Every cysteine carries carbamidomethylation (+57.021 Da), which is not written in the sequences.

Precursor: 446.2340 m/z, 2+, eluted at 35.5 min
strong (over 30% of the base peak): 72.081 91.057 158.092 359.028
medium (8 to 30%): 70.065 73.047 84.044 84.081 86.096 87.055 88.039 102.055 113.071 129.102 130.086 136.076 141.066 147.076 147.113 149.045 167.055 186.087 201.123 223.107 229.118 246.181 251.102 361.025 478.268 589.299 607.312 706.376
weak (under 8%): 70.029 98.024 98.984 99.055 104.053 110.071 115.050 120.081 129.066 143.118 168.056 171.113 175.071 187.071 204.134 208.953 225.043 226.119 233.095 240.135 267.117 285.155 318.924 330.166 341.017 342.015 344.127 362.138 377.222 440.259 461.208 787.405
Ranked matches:
* NAVETMVK (confident, 99%)
PTMs: none; Calculated monoisotopic mass: 890.4532 Da; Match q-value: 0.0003; Observed mass: 890.453 Da; Residues whose order the peaks leave open: N1-A2
Assigned peaks: imm V = 72.081; imm E-H2O = 84.044; imm K-NH3 = 84.081; a1 = 87.055; imm E = 102.055; imm M = 104.053; y1-H2O = 129.102; y1-NH3 = 130.086; y1 = 147.113; a2 = 158.092; b2 = 186.087; y2 = 246.181; b3 = 285.155; int(VET) = 330.166; int(ETM-H2O) = 344.127; int(ETM) = 362.138; y3 = 377.222; int(VETM) = 461.208; y4 = 478.268; y5-H2O = 589.299; y5 = 607.312; y6 = 706.376

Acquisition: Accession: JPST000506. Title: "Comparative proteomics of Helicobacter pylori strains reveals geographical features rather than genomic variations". Peptides were produced with trypsin as the protease.